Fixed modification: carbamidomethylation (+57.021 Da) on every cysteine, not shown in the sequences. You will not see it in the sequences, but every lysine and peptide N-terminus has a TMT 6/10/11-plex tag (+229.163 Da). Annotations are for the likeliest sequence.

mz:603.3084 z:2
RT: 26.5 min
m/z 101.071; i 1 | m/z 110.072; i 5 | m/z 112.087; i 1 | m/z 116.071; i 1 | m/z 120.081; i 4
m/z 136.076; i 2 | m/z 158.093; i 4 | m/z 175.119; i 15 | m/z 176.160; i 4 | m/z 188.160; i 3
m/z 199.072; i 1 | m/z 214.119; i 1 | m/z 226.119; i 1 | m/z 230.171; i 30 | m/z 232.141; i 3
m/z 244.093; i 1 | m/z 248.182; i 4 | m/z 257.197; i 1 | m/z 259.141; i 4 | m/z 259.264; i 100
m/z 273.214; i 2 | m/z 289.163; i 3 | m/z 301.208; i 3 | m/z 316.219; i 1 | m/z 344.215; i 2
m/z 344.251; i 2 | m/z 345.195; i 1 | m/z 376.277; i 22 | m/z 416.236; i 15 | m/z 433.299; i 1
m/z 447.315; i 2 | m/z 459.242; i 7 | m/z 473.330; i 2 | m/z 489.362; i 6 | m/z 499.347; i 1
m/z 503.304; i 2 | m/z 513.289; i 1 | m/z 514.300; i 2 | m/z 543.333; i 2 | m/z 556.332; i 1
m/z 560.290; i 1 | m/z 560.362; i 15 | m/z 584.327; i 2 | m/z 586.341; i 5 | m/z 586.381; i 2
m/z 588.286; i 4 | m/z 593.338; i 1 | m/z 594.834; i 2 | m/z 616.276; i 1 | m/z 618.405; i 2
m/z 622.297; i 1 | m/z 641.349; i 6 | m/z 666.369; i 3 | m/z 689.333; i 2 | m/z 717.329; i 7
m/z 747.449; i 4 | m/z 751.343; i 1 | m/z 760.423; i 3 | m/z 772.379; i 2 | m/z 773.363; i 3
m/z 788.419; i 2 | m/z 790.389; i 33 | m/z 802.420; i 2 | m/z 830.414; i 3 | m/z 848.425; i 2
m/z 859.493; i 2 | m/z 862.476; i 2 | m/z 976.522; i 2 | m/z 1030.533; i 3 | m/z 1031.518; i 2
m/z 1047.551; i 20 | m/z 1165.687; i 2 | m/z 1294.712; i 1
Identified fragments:
imm Q 101.071
imm R-NH3 112.087
imm F 120.081
y1-NH3 158.093
y1 175.119
int PAG 226.119
cleaved tag 230.171
a1 273.214
b1 301.208
b2 416.236
b3 513.289
a4 556.332
b4 584.327
int PAGFQD 616.276
y5 622.297
b5 641.349
a6 760.423
y7-H2O 772.379
y7-NH3 773.363
b6 788.419
y7 790.389
Rank 1: ADPAGFQDR (0.99)
Modifications: only the fixed ones | Elemental formula: C49[13C]4H81N14[15N]O17 | Monoisotopic mass: 1204.6039 Da | Share of listed intensity explained: 32% | Bond coverage: 7 of 8 | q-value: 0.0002 | Protein: Putative spore germination protein YfkR (yfkR, O35028)

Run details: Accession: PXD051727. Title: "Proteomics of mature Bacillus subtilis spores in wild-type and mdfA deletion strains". The specimen is from Bacillus subtilis PY79. The sample: strain: PY79; material: mature spores; extract: high pH reversed-phase peptide fraction; fraction: 1. The enzyme used for digestion was trypsin. MS used: Orbitrap Fusion.